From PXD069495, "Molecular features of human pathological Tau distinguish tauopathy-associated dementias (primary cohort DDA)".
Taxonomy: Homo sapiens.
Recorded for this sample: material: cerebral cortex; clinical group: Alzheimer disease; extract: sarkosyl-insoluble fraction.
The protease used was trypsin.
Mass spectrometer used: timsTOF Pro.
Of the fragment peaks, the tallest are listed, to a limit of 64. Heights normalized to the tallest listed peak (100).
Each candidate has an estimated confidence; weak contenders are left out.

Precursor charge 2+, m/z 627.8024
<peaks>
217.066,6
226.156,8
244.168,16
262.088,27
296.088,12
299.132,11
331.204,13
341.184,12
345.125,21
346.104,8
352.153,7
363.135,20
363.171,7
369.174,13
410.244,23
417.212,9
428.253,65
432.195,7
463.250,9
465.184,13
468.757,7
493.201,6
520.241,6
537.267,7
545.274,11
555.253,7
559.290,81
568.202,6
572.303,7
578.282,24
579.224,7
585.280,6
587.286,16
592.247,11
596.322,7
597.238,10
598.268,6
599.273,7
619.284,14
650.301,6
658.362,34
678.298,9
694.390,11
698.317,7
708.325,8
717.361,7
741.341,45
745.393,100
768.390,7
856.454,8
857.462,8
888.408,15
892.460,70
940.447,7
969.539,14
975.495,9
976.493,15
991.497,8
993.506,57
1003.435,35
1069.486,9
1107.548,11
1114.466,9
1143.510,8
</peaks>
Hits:
* M(ox)NTFSVMPSPK	99%
Formula: C54H87N13O17S2; Bonds covered: 9 of 10; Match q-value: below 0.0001; Measured neutral mass: 1253.590 Da; Specificity: one end was not made by the enzyme; Residues whose order the peaks leave open: P10-K11
Explained peaks:
ion	m/z
y2-H2O	226.156
y2	244.168
b2	262.088
y3	331.204
b3-H2O	345.125
b3-NH3	346.104
b3	363.135
int(NTF)	363.171
y4-H2O	410.244
y4	428.253
y10-H2O 2+	545.274
y5	559.290
b5-H2O	579.224
b5	597.238
parent-NH3 2+	619.284
y6	658.362
b6-H2O	678.298
y7	745.393
y8	892.460
y9-H2O	975.495
y9-NH3	976.493
y9	993.506
y10	1107.548